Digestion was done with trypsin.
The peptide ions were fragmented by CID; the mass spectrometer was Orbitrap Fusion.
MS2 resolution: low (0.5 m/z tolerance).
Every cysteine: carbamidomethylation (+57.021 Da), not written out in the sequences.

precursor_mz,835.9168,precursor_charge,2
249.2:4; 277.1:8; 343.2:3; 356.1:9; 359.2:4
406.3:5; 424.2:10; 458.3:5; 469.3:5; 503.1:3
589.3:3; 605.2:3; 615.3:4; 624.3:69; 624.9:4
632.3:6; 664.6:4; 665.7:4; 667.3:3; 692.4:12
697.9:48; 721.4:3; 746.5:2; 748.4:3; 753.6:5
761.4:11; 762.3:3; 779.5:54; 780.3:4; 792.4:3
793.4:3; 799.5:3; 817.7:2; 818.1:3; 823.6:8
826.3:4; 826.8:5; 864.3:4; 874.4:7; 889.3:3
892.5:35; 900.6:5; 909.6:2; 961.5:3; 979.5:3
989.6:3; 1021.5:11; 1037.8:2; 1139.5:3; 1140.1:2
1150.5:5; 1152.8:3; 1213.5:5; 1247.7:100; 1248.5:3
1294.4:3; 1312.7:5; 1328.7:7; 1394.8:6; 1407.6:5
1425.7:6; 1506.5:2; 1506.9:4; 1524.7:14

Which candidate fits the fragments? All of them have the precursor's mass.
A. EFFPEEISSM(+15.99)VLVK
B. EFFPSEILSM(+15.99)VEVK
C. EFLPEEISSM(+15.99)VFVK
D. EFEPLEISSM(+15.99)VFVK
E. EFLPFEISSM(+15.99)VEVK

It's A: EFFPEEISSM(+15.99)VLVK. How many b and y ions match? 19 for A, 9 for B, 5 for C, 7 for D and 6 for E.

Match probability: 99%
Fragment ions: 359.2 [y(3)], 458.3 [y(4)], 692.4 [y(6)], 779.5 [y(7)], 892.5 [y(8)], 1021.5 [y(9)], 1247.7 [y(11)], 624.3 [y(11)(2+)], 1394.8 [y(12)], 697.9 [y(12)(2+)], 277.1 [b(2)], 424.2 [b(3)], 979.5 [b(8)], 1213.5 [b(10)], 1312.7 [b(11)], 1425.7 [b(12)], 1524.7 [b(13)], 406.3 [b(3)-18], 632.3 [b(5)-18], 761.4 [b(6)-18], 874.4 [b(7)-18], 961.5 [b(8)-18], 1407.6 [b(12)-18], 1506.9 [b(13)-18], 249.2 [a(2)], 762.3 [b(6)-18 M+1], 780.3 [y(7) M+1]